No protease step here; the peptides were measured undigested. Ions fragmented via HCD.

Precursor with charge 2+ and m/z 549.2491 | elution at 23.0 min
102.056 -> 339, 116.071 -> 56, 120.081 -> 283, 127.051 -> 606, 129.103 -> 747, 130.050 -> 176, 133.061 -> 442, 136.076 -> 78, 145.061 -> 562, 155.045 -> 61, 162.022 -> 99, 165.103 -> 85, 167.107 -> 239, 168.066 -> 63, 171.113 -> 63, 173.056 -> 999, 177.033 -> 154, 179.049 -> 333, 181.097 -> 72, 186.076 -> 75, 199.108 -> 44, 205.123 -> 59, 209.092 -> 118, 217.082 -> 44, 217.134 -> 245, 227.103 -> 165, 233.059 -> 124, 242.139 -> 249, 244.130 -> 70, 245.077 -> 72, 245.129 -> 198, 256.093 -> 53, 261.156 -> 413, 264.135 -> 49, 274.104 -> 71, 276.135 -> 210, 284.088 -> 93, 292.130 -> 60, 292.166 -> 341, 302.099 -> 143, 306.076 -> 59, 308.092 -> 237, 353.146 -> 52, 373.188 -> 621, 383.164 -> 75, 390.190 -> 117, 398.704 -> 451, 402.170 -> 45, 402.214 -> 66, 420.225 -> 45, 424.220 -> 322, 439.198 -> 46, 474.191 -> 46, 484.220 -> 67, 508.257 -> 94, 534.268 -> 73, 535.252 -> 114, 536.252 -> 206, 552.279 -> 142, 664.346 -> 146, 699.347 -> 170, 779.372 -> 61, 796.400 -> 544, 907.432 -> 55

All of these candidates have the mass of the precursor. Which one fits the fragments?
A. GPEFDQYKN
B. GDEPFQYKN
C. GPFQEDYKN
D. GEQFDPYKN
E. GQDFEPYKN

Best fit: B
b and y ions that find a matching peak: 4 for A, 9 for B, 3 for C, 3 for D and 3 for E.

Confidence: 99%
Fragment assignments: [(102.056, "immonium E"), (120.081, "immonium F"), (133.061, "y1"), (136.076, "immonium Y"), (145.061, "a2"), (155.045, "b2-H2O"), (173.056, "b2"), (199.108, "int(EP-CO)"), (209.092, "int(EP-H2O)"), (217.082, "int(DE-CO)"), (217.134, "int(PF-CO)"), (227.103, "int(EP)"), (244.130, "y2-NH3"), (245.077, "int(DE)"), (245.129, "int(PF)"), (261.156, "y2"), (264.135, "int(QY-CO)"), (274.104, "a3"), (276.135, "int(FQ)"), (284.088, "b3-H2O"), (292.130, "int(QY)"), (292.166, "int(YK)"), (302.099, "b3"), (373.188, "int(PFQ)"), (390.190, "y6-NH3++"), (398.704, "y6++"), (420.225, "int(QYK)"), (424.220, "y3"), (439.198, "int(FQY)"), (534.268, "y4-H2O"), (535.252, "y4-NH3"), (536.252, "int(PFQY)"), (552.279, "y4"), (664.346, "int(PFQYK)"), (699.347, "y5"), (779.372, "y6-NH3"), (796.400, "y6"), (907.432, "y7-H2O")]